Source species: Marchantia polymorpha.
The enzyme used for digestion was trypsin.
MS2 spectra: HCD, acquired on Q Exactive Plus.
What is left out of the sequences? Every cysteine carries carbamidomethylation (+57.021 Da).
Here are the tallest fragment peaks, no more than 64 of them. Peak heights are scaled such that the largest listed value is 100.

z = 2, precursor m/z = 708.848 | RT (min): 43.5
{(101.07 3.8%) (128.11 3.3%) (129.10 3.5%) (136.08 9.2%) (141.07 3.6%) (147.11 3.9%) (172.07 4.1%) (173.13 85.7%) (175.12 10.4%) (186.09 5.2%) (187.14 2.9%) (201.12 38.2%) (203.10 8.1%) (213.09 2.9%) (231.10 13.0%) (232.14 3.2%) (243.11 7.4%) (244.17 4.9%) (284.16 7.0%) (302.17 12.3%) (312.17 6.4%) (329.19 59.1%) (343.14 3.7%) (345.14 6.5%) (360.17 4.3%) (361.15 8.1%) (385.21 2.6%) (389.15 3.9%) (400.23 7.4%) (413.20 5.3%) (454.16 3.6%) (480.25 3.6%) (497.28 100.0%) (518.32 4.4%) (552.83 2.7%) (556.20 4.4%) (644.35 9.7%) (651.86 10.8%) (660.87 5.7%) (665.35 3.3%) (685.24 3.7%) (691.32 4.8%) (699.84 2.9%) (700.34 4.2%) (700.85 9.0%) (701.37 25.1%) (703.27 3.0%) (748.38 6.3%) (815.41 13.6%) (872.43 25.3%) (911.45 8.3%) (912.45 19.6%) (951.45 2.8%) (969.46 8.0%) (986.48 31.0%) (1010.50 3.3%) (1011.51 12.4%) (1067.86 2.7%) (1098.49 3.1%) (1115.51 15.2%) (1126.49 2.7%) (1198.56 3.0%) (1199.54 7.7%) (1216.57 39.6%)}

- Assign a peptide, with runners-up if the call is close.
  TVTENGNGFPAPGR
Confidence: 0.99

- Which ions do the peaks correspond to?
  497.28	y5
173.13	a2
329.19	y3
1216.57	y12
201.12	b2
986.48	y10
872.43	y9
701.37	y7
1115.51	y11
815.41	y8
231.10	internal-TE
302.17	b3
175.12	y1
644.35	y6
203.10	internal-TE-CO
969.46	y10-NH3
1199.54	y12-NH3
400.23	y4
284.16	b3-H2O
345.14	internal-TEN
312.17	y3-NH3
413.20	b4-H2O
700.34	prec-NH3++
172.07	internal-NG
480.25	y5-NH3
232.14	y2
1098.49	y11-NH3
1198.56	y12-H2O
699.84	prec-H2O++
213.09	internal-TE-H2O

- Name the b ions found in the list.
  b2 and b3.

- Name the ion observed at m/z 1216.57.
  The peak at m/z 1216.57 is the ion y12, which here means the last 12 residues (TENGNGFPAPGR), charge 1+.